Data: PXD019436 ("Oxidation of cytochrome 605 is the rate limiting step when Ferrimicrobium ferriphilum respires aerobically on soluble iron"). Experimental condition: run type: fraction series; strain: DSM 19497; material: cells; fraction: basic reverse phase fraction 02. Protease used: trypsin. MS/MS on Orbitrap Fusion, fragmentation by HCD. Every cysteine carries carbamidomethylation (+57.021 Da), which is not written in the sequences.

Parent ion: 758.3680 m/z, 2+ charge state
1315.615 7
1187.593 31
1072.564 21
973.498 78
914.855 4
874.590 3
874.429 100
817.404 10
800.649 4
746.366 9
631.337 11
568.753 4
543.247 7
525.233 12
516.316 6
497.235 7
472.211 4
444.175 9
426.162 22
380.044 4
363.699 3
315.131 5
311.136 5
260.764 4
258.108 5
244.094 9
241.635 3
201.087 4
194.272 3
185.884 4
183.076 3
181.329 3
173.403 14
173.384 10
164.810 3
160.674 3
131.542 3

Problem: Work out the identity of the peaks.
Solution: 183.076 is b2-18; 201.087 is b2; 244.094 is GAD internal; 258.108 is b3; 311.136 is b4-18; 315.131 is AGAD internal; 426.162 is b5-18; 444.175 is b5; 516.316 is y4; 525.233 is b6-18; 543.247 is b6; 631.337 is y5; 746.366 is y6; 817.404 is y7; 874.429 is y8; 973.498 is y9; 1072.564 is y10; 1187.593 is y11

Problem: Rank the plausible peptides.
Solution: EAGADVVGADDLVER
Confidence: almost certain

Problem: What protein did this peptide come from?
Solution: Large ribosomal subunit protein uL1 (rplA, A0A0D8FYQ8), residues 87 to 101.

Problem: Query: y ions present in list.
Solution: y4, y5, y6, y7, y8, y9, y10 and y11.

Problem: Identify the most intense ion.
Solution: m/z 874.429 = y8; the last 8 residues (GADDLVER), charge 1+.